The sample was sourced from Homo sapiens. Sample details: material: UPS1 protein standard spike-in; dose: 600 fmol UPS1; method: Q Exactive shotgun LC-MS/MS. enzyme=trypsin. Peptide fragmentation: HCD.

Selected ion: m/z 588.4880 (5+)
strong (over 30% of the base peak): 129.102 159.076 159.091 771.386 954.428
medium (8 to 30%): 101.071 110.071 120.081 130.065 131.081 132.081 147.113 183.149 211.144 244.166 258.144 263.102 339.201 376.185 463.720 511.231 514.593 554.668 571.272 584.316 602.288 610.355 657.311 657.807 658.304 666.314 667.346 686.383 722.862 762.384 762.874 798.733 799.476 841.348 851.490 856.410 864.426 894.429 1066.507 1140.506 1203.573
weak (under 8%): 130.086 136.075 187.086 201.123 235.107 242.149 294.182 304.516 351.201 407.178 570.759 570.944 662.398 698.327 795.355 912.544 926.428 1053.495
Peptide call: TGVN(deam)GDSRYFLWPLQHGTLHFC(cam)GFK
Conf.: confident, 98%
Mods: deamidation on N4 and carbamidomethylation on C22; Backbone bonds with an ion: 15 of 24; Protein match: Ribosyldihydronicotinamide dehydrogenase [quinone] (NQO2, P16083); Species: Homo sapiens; Measured neutral mass: 2937.404 Da; Stretches of unproven order: T1-G2, N4-D6, S7-L11, G17-L19
Annotation: 159.091 (imm W) | 771.386 (y13^2) | 129.102 (y1-18) | 159.076 (b2) | 658.304 (y5) | 894.429 (y22^3) | 514.593 (y13^3) | 131.081 (a2) | 602.288 (y10^2) | 120.081 (imm F) | 110.071 (imm H) | 1066.507 (y9) | 183.149 (int. PL-28) | 657.807 (y11-17^2) | 101.071 (imm Q) | 211.144 (int. PL) | 1203.573 (y10) | 864.426 (y14^2) | 339.201 (int. PLQ) | 722.862 (y12^2) | 657.311 (y11-18^2) | 762.874 (y13-17^2) | 511.231 (y4) | 762.384 (y13-18^2) | 147.113 (y1) | 258.144 (b3) | 666.314 (y11^2) | 798.733 (y19^3) | 795.355 (y6) | 130.086 (y1-17) | 351.201 (y3) | 294.182 (y2) | 136.075 (imm Y) | 242.149 (int. LQ)